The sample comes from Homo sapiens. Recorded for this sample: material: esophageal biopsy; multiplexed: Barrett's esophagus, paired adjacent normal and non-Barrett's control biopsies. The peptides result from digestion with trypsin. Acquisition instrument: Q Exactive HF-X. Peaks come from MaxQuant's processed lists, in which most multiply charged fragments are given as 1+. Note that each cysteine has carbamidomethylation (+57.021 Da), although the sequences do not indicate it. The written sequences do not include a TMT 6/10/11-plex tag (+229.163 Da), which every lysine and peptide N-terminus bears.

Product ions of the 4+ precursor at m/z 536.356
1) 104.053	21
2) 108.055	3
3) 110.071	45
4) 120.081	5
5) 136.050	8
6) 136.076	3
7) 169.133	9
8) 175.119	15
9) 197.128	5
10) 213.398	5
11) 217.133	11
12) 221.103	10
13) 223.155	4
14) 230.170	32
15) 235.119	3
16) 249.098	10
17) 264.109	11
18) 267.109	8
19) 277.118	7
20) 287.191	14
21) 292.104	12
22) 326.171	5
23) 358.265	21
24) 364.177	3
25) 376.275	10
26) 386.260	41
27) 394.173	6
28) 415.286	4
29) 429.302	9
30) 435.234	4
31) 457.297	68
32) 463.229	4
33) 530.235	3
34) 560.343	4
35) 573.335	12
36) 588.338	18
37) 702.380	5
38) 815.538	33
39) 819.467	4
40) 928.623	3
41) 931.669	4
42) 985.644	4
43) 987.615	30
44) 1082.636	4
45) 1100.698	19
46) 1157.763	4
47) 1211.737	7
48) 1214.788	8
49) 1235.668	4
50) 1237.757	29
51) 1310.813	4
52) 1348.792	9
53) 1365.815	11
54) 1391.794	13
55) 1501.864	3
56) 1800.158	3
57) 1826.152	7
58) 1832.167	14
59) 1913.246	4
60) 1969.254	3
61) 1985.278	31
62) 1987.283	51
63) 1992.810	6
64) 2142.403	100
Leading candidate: LKDIGPEVVKK
Confidence: 90%
Close rivals: none
Monoisotopic mass: 2141.3959 Da
Backbone bonds with an ion: 7 of 10
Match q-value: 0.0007
Assigned peaks: y1+ 376.28, y4+ 931.67, y6+ 1157.76, y7+ 1214.79, y10+ 1800.16, b3+ 815.54, b4+ 928.62, b5+ 985.64, b7+ 1211.74, b8+ 1310.81, y1-H2O+ 358.27, p+ 2142.40, intact tag 230.17